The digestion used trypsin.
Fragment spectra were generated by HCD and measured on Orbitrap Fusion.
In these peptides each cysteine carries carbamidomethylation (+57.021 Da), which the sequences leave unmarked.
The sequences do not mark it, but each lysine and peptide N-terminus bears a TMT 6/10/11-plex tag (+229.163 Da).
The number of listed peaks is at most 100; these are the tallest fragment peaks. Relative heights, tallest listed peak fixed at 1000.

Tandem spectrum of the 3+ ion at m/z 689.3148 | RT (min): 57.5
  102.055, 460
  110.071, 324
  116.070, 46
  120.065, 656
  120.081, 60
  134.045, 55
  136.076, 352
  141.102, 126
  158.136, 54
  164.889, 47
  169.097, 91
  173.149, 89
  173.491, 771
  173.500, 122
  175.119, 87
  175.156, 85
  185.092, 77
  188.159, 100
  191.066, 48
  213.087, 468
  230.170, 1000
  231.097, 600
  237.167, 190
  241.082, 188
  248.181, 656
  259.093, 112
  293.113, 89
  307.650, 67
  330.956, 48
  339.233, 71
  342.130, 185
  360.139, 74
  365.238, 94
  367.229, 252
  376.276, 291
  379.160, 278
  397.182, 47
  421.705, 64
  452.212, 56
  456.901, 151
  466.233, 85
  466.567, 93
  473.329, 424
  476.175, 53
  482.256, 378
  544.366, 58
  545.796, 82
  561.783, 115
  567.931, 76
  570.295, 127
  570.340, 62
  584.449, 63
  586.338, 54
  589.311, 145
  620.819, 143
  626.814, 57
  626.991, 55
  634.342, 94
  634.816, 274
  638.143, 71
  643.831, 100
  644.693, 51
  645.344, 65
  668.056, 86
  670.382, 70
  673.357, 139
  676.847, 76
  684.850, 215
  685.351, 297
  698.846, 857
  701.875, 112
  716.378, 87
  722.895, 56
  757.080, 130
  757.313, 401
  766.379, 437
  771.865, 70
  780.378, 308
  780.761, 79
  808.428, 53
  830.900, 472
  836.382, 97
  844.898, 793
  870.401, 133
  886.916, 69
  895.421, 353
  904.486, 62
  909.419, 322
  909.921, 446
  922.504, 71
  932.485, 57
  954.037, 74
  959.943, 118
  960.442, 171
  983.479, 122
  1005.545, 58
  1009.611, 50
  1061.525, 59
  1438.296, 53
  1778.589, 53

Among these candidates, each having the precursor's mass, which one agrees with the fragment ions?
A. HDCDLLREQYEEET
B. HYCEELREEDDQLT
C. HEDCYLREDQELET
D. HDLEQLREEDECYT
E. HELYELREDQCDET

Answer: A, HDCDLLREQYEEET.

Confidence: 0.99
Ion assignments: {"y(1)-H2O": 102.055, "imm(H)": 110.071, "y(1)": 120.065, "imm(Y)": 136.076, "tag ion": 230.170, "y(2)-H2O": 231.097, "a(1)": 339.233, "y(3)-H2O": 360.139, "b(1)": 367.229, "b(4)++": 379.160, "b(2)": 482.256, "b(7)-NH3++": 561.783, "b(7)++": 570.295, "b(8)++": 634.816, "b(9)++": 698.846, "b(4)": 757.313, "b(10)-NH3++": 771.865, "b(10)++": 780.378, "b(11)-NH3++": 836.382, "b(11)++": 844.898, "b(5)": 870.401, "b(12)++": 909.419, "b(12)++ isotope": 909.921, "b(6)": 983.479}